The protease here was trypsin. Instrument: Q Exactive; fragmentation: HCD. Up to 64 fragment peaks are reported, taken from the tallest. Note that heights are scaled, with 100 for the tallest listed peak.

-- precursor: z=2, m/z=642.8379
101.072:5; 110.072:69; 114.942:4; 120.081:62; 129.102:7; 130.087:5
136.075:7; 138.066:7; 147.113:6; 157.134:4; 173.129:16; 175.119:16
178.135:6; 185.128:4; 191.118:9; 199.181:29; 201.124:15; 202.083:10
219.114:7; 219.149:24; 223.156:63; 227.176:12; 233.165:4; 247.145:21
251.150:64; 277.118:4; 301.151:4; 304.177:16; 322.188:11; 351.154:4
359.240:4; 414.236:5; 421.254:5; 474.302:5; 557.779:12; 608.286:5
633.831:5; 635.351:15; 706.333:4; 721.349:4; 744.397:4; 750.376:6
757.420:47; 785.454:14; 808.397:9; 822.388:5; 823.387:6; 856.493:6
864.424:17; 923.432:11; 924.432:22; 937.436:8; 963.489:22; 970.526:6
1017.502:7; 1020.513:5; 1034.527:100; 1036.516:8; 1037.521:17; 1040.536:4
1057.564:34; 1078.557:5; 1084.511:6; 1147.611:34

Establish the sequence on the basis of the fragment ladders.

Precursor (2+) at m/z 642.8379: neutral mass 1283.661 Da.

The y ions, taken from the C-terminus, build up from water plus a proton (19.018):
y1 175.119: +156.101 = R
y3 359.240: +184.121 = possibly A + L/I
y5 635.351: +276.111 = possibly E + F
y6 750.376: +115.025 = D
y7 864.424: +114.048 = N
y8 963.489: +99.065 = V
y9 1034.527: +71.038 = A
y10 1147.611: +113.084 = L/I
Remainder from the last y ion to MH+: 137.06 = H

b series, N-terminal end first, starting from the mass of a proton (1.007):
b2 251.150: +250.143 = possibly H + L/I
b3 322.188: +71.038 = A
b4 421.254: +99.066 = V

Together the steps give HLAVND<276.111><184.121>R, with each open stretch written as its mass. Read L as L or I.

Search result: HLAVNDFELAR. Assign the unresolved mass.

276.111 Da is FE, whose residues add up to 276.111.
184.121 Da is LA, whose residues add up to 184.121.
Peptide mass: 1283.662 Da (calculated).

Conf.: confident, 99%
Explained peaks: 110.07 (imm H), 120.08 (imm F), 157.13 (int. LA-CO), 175.12 (y1), 185.13 (int. LA), 223.16 (a2), 251.15 (b2), 277.12 (int. FE), 304.18 (b3-H2O), 322.19 (b3), 359.24 (y3), 421.25 (b4), 633.83 (precursor-H2O^2+), 635.35 (y5), 750.38 (y6), 864.42 (y7), 963.49 (y8), 1017.50 (y9-NH3), 1034.53 (y9), 1147.61 (y10)